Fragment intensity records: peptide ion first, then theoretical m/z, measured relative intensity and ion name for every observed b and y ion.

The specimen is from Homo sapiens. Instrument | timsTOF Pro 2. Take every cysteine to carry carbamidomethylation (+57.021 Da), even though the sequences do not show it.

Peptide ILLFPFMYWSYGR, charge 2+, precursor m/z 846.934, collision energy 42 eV
(227.175, 43) "b2"
(340.259, 44) "b3"
(395.204, 32) "y3"
(482.236, 54) "y4"
(487.328, 37) "b4"
(668.315, 42) "y5"
(831.378, 46) "y6"
(962.419, 91) "y7"
(1109.487, 78) "y8"
(1206.540, 100) "y9"
(1353.609, 26) "y10"
(1466.693, 15) "y11"

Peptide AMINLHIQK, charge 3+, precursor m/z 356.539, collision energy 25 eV
(263.161, 52) "y4++"
(275.171, 43) "y2"
(388.255, 22) "y3"
(433.266, 50) "y7++"
(461.252, 34) "b8++"
(525.314, 100) "y4"
(638.398, 65) "y5"
(752.441, 68) "y6"
(865.525, 41) "y7"

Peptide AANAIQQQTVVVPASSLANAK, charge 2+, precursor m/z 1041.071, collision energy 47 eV
(257.124, 100) "b3"
(328.162, 67) "b4"
(332.193, 58) "y3"
(403.230, 46) "y4"
(441.246, 91) "b5"
(569.304, 48) "b6"
(603.346, 30) "y6"
(690.378, 35) "y7"
(697.363, 62) "b7"
(761.415, 86) "y8"
(825.421, 43) "b8"
(858.468, 92) "y9"
(926.469, 49) "b9"
(957.536, 63) "y10"
(1025.537, 43) "b10"
(1056.605, 80) "y11"
(1124.606, 69) "b11"
(1155.673, 27) "y12"
(1223.674, 43) "b12"
(1256.721, 17) "y13"
(1384.779, 29) "y14"
(1512.838, 15) "y15"
(1678.912, 8) "b17"

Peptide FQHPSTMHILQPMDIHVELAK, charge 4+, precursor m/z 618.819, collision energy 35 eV
(218.150, 20) "y2"
(276.134, 29) "b2"
(331.234, 21) "y3"
(348.706, 14) "y6++"
(349.666, 29) "b6++"
(405.248, 32) "y7++"
(413.193, 34) "b3"
(415.187, 19) "b7++"
(460.277, 23) "y4"
(462.761, 26) "y8++"
(483.716, 36) "b8++"
(510.246, 23) "b4"
(528.281, 22) "y9++"
(540.258, 25) "b9++"
(559.345, 82) "y5"
(576.808, 100) "y10++"
(596.800, 22) "b10++"
(597.278, 10) "b5"
(640.837, 17) "y11++"
(660.830, 33) "b11++"
(696.404, 37) "y6"
(697.379, 25) "y12++"
(698.326, 17) "b6"
(709.356, 24) "b12++"
(774.876, 17) "b13++"
(809.488, 31) "y7"
(822.451, 30) "y14++"
(829.366, 59) "b7"
(832.390, 38) "b14++"
(887.971, 15) "y15++"
(888.932, 25) "b15++"
(924.515, 40) "y8"
(938.495, 12) "y16++"
(966.425, 22) "b8"
(982.011, 20) "y17++"
(1030.537, 22) "y18++"
(1055.555, 22) "y9"
(1079.509, 29) "b9"
(1099.066, 21) "y19++"
(1152.608, 24) "y10"
(1192.593, 21) "b10"
(1280.667, 2) "y11"
(1320.652, 16) "b11"
(1393.751, 8) "y12"

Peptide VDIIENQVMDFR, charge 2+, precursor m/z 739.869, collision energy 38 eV
(322.187, 42) "y2"
(328.187, 28) "b3"
(437.214, 41) "y3"
(441.271, 42) "b4"
(568.255, 51) "y4"
(570.313, 21) "b5"
(667.323, 30) "y5"
(684.356, 34) "b6"
(795.382, 38) "y6"
(812.415, 14) "b7"
(909.425, 66) "y7"
(911.483, 15) "b8"
(1038.467, 100) "y8"
(1042.524, 10) "b9"
(1151.551, 28) "y9"
(1264.635, 12) "y10"
(1379.662, 9) "y11"

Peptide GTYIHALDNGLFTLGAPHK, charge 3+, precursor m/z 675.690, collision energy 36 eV
(362.211, 7) "y7++"
(381.224, 82) "y3"
(435.224, 83) "b4"
(435.745, 72) "y8++"
(436.219, 62) "b8++"
(452.262, 44) "y4"
(493.241, 77) "b9++"
(509.283, 59) "y5"
(521.751, 80) "b10++"
(572.283, 60) "b5"
(578.293, 77) "b11++"
(622.367, 60) "y6"
(635.333, 45) "y12++"
(643.320, 50) "b6"
(651.828, 53) "b12++"
(702.351, 59) "b13++"
(723.415, 100) "y7"
(756.404, 63) "b7"
(787.404, 38) "b15++"
(795.923, 69) "y15++"
(852.465, 61) "y16++"
(870.483, 64) "y8"
(871.431, 52) "b8"
(983.567, 15) "y9"
(985.474, 28) "b9"
(1042.495, 61) "b10"
(1155.579, 32) "b11"
(1302.648, 76) "b12"

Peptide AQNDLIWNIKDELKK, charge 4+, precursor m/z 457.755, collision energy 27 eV
(429.173, 60) "b4"
(494.295, 100) "y8++"
(517.334, 60) "y4"
(542.257, 38) "b5"
(587.335, 82) "y9++"
(632.361, 49) "y5"
(643.877, 44) "y10++"
(757.932, 8) "y12++"
(760.456, 65) "y6"
(873.540, 58) "y7"
(987.583, 85) "y8"

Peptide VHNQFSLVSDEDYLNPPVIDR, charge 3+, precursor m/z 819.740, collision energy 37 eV
(300.179, 27) "y5++"
(348.706, 32) "y6++"
(351.178, 18) "b3"
(357.172, 24) "b6++"
(403.230, 27) "y3"
(405.727, 29) "y7++"
(413.714, 19) "b7++"
(462.269, 26) "y8++"
(463.248, 32) "b8++"
(479.236, 33) "b4"
(502.298, 14) "y4"
(543.801, 31) "y9++"
(599.351, 54) "y5"
(626.305, 20) "b5"
(628.799, 24) "b11++"
(686.312, 24) "b12++"
(696.404, 100) "y6"
(713.337, 12) "b6"
(767.844, 31) "b13++"
(810.447, 67) "y7"
(816.399, 22) "y14++"
(824.386, 24) "b14++"
(826.421, 58) "b7"
(881.408, 22) "b15++"
(923.531, 2) "y8"
(925.489, 26) "b8"
(989.991, 3) "y17++"
(1012.521, 13) "b9"
(1054.021, 20) "y18++"
(1086.594, 22) "y9"
(1127.548, 11) "b10"
(1142.050, 32) "b20++"
(1179.572, 20) "y20++"
(1201.621, 11) "y10"
(1256.591, 15) "b11"
(1371.618, 19) "b12"
(1534.681, 9) "b13"
(1647.765, 5) "b14"

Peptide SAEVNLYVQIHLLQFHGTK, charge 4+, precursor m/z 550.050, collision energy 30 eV
(288.119, 60) "b3"
(295.158, 5) "y5++"
(359.188, 26) "y6++"
(540.801, 73) "y9++"
(589.309, 6) "y5"
(597.343, 29) "y10++"
(614.314, 24) "b6"
(661.372, 62) "y11++"
(684.370, 5) "b12++"
(710.907, 100) "y12++"
(777.378, 34) "b7"
(792.438, 43) "y13++"
(830.452, 37) "y7"
(906.002, 58) "y15++"
(943.536, 53) "y8"
(1080.595, 28) "y9"
(1193.679, 28) "y10"

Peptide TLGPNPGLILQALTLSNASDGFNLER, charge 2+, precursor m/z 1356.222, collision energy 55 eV
(483.256, 69) "b5"
(531.289, 41) "y4"
(735.378, 49) "y6"
(750.414, 61) "b8"
(850.405, 100) "y7"
(863.499, 50) "b9"
(976.583, 66) "b10"
(1104.641, 20) "b11"
(1122.517, 64) "y10"
(1175.678, 22) "b12"
(1209.549, 83) "y11"
(1288.762, 84) "b13"
(1423.681, 99) "y13"
(1536.765, 86) "y14"